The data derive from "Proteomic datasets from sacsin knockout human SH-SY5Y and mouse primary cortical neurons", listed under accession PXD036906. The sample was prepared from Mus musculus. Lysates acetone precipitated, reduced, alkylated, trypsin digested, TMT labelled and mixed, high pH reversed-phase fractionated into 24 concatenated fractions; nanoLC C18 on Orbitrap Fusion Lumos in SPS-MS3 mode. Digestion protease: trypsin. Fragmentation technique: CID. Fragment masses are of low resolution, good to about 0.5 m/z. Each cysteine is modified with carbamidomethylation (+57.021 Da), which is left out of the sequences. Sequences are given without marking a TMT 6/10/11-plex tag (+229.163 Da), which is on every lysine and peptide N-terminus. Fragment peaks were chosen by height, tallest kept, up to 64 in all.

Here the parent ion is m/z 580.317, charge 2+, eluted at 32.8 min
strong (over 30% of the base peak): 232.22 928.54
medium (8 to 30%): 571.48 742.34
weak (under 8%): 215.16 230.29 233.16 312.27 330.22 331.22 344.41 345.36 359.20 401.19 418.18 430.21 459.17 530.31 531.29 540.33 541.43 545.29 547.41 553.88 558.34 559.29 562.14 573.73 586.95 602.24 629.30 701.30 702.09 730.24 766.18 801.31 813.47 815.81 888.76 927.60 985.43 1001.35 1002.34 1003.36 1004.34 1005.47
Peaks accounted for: y2 at 232.22, y5 at 531.29, y6 at 602.24, y7 at 730.24, y8 at 801.31, b1 at 359.20, b2 at 430.21, b3 at 558.34, b4 at 629.30, b5 at 742.34, b6 at 813.47, b7 at 928.54, b8 at 985.43, y2-NH3 at 215.16, precursor-H2O^2+ at 571.48, b3 13C at 559.29
Putative IDs:
#1 EAQALADGR	very high
Modified residues: only the fixed ones; Elemental formula: C45[13C]4H83N14[15N]O17; Bonds covered: 8 of 8; Protein match: Ecotropic viral integration site 5 like (Evi5l, H3BKQ3); Protein's organism: Mus musculus; Neutral mass: 1158.619 Da; Stretches of unproven order: none